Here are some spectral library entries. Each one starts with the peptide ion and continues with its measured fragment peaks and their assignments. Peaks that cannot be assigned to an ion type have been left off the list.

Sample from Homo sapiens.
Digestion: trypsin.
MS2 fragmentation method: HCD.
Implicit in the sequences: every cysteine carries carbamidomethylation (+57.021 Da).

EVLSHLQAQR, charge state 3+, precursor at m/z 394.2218
1) 110.072: 259 <imm. H>
2) 158.093: 16 <y1-17>
3) 175.120: 182 <y1>
4) 197.105: 76 <int SH-28>
5) 200.104: 16 <int QA>
6) 201.124: 296 <a2>
7) 207.088: 43 <int SH-18>
8) 211.108: 111 <b2-18>
9) 223.156: 72 <int HL-28>
10) 225.099: 539 <int SH>
11) 229.119: 40 <b2>
12) 251.151: 105 <int HL>
13) 286.152: 36 <y2-17>
14) 303.180: 79 <y2>
15) 318.184: 18 <y8^3>
16) 318.517: 19 <y8^3+i>
17) 320.173: 110 <int LSH-18>
18) 338.183: 325 <int LSH>
19) 357.189: 16 <y3-17>
20) 368.200: 60 <y6-17^2>
21) 374.216: 309 <y3>
22) 376.713: 723 <y6^2>
23) 411.224: 77 <b4-18>
24) 411.717: 168 <y7-17^2>
25) 420.229: 970 <y7^2>
26) 451.265: 47 <int LSHL>
27) 466.243: 45 <int SHLQ>
28) 467.767: 65 <y8-18^2>
29) 468.259: 65 <y8-17^2>
30) 476.771: 419 <y8^2>
31) 484.266: 45 <y4-18>
32) 485.249: 93 <y4-17>
33) 502.275: 611 <y4>
34) 526.306: 12 <y9^2>
35) 548.285: 30 <b5-18>
36) 598.332: 44 <y5-17>
37) 615.360: 1000 <y5>
38) 661.368: 13 <b6-18>
39) 752.419: 113 <y6>
40) 839.452: 37 <y7>
Probability: 99%